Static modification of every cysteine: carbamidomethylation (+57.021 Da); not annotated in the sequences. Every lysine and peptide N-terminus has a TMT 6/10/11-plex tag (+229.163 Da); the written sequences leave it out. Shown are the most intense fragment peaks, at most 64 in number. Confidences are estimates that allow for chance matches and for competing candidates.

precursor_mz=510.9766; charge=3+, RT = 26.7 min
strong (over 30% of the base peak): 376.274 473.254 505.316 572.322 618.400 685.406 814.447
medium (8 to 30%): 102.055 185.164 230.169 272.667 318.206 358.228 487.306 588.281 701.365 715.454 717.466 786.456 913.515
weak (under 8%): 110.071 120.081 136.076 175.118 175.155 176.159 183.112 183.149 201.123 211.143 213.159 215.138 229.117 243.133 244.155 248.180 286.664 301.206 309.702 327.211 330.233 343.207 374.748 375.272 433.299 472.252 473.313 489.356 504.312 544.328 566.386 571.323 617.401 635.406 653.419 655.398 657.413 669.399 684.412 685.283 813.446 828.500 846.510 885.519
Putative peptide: QDVIEVIEK
Est. probability: 0.99
Next best: none found
Mods: only the fixed ones | Monoisotopic mass: 1529.9071 Da | Intensity explained: 81% | Taxon: Gallus gallus | Residues whose order the peaks leave open: none
Explained peaks: 102.055 is E immonium, 185.164 is internal VI-CO, 201.123 is internal EV-CO, 213.159 is internal VI, 215.138 is internal IE-CO, 229.117 is internal EV, 230.169 is tag ion, 243.133 is internal IE, 244.155 is y2-H2O^2, 309.702 is y3^2, 330.233 is a1, 358.228 is b1, 376.274 is y1, 473.254 is b2, 487.306 is y2-H2O, 505.316 is y2, 544.328 is a3, 572.322 is b3, 618.400 is y3, 657.413 is a4, 685.406 is b4, 717.466 is y4, 786.456 is a5, 814.447 is b5, 828.500 is y5-H2O, 846.510 is y5, 885.519 is a6, 913.515 is b6

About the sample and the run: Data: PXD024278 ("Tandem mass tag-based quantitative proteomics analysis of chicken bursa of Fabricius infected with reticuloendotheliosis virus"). Source species: Gallus gallus. Sample details: strain: specific-pathogen-free chicken; material: bursa of Fabricius; fraction: 5. The digesting enzyme was trypsin. MS instrument: Q Exactive Plus | fragmentation: HCD.